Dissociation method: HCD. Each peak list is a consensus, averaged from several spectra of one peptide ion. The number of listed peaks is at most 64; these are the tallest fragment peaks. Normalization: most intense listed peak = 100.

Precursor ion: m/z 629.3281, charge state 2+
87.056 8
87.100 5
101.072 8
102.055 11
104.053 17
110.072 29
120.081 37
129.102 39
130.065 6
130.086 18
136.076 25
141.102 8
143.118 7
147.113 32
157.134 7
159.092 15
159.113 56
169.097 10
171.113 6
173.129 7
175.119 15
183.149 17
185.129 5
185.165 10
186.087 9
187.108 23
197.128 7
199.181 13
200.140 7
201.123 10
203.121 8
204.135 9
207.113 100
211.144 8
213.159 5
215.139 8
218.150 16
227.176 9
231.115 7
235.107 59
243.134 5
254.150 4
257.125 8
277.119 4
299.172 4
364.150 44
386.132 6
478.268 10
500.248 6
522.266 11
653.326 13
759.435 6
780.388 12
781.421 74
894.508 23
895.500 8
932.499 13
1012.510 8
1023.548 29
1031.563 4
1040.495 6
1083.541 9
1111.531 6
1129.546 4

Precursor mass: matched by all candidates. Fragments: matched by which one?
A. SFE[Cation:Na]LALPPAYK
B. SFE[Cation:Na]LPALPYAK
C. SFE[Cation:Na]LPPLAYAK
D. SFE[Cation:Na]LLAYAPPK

Result: B, SFE[Cation:Na]LPALPYAK. The b and y ion matches total 8 for A, 10 for B, 8 for C and 6 for D.

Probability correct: 99%
Peak labels: 207.11 a2, 235.11 b2, 129.10 y1-H2O, 120.08 immonium F, 147.11 y1, 1023.55 y9, 136.08 immonium Y, 130.09 y1-NH3, 218.15 y2, 780.39 b7, 478.27 y4, 201.12 y2-NH3, 1083.54 a10, 1012.51 a9, 200.14 y2-H2O, 1111.53 b10, 759.44 y7, 1040.50 b9, 386.13 b3